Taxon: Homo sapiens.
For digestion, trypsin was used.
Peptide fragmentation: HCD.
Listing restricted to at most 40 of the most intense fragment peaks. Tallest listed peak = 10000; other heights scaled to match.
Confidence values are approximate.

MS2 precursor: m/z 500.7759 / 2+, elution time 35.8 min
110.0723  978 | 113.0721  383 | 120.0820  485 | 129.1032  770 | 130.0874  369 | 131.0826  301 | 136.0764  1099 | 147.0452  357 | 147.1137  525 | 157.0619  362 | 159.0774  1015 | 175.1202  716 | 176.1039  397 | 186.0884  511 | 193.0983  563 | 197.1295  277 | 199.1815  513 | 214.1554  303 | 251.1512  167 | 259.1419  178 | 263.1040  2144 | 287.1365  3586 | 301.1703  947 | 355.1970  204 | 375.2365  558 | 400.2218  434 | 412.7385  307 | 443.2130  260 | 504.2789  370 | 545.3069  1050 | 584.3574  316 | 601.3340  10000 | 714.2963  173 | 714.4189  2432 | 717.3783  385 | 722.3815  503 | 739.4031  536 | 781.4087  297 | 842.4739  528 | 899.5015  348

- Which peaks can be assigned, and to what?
  - 175.1202: y1 +R
- 375.2365: y3 +SL
- 504.2789: y4 +E
- 601.3340: y5 +P
- 301.1703: y5^2
- 714.4189: y6 +L
- 842.4739: y7 +Q
- 899.5015: y8 +G
- 159.0774: b2 +TG
- 287.1365: b3 +Q
- 400.2218: b4 +L
- 412.7385: y7-18^2
- 131.0826: a2
- 259.1419: a3
- 186.0884: int(GQ)

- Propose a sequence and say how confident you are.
  TGQLPESLR
Certainty: 0.99

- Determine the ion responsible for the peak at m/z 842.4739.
  The ion observed at m/z 842.4739 is y7. It represents the last 7 residues (QLPESLR), charge 1+.